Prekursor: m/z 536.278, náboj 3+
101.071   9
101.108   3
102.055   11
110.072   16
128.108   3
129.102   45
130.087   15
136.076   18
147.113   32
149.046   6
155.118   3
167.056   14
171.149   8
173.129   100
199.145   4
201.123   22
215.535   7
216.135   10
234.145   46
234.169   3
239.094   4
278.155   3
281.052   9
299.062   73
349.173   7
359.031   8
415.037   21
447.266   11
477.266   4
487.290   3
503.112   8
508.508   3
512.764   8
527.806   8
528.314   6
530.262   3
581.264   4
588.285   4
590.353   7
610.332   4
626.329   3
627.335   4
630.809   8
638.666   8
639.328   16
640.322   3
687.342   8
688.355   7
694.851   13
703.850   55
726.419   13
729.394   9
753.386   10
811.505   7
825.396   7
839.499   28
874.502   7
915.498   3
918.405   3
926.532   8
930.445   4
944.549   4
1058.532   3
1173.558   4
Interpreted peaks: [(101.108, "immonium K"), (102.055, "immonium E"), (129.102, "y1-H2O"), (130.087, "y1-NH3"), (147.113, "y1"), (173.129, "a2"), (201.123, "b2"), (216.135, "y2-H2O"), (234.145, "y2"), (349.173, "y3"), (477.266, "y4"), (590.353, "y5"), (630.809, "y11-NH3^2"), (639.328, "y11^2"), (687.342, "b12^2"), (694.851, "y12-H2O^2"), (703.850, "y12^2"), (753.386, "y13^2"), (918.405, "b8")]
Best candidate: TVEMRDGEVIKDSK
Confidence in the match: firm
Modifications: none | Calculated monoisotopic mass: 1605.8032 Da | From protein: Glial fibrillary acidic protein (Gfap, P03995) | Protein positions: 409-422 | Protein's organism: Mus musculus

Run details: The biological material was derived from Mus musculus. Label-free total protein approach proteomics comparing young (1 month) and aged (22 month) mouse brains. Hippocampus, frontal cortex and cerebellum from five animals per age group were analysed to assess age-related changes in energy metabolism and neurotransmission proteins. Experimental condition: strain: C57BL/10J; extract: SDS lysate, MED FASP LysC and trypsin digest. Protease for the digest: trypsin. MS2 spectra: HCD, acquired on Q Exactive HF.